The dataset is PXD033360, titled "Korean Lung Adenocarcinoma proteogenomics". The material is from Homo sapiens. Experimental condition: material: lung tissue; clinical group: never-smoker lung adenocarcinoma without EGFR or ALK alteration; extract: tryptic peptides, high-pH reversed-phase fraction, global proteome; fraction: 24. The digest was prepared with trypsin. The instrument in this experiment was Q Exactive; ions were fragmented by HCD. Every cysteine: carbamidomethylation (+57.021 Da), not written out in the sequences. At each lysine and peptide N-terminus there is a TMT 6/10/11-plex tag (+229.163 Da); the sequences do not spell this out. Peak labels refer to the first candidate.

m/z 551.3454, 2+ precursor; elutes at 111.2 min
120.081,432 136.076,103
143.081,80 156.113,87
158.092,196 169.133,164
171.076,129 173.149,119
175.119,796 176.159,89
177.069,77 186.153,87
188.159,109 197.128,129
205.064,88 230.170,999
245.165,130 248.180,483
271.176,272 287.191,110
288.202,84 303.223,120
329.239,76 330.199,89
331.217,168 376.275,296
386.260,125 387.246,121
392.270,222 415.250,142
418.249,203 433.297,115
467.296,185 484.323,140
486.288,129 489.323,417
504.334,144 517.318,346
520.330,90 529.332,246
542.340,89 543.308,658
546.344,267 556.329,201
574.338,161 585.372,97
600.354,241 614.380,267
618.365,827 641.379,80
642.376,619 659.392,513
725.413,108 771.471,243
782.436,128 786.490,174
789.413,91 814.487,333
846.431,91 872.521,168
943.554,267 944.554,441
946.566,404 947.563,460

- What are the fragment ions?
  230.170 -> tag ion, 618.365 -> b4, 175.119 -> y1, 489.323 -> a3, 517.318 -> b3, 814.487 -> b6, 271.176 -> y2-17, 771.471 -> y7, 600.354 -> b4-18, 418.249 -> b2, 158.092 -> y1-17, 467.296 -> y4-17, 786.490 -> a6, 331.217 -> b1, 484.323 -> y4, 303.223 -> a1, 585.372 -> y5, 542.340 -> precursor-18^2, 288.202 -> y2

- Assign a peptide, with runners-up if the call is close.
  TSVTPVLR (prob. 99%)

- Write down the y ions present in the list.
  y1, y2, y4, y5 and y7.

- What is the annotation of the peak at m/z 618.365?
  Peak at m/z 618.365, assigned b4: the first 4 residues (TSVT), charge 1+.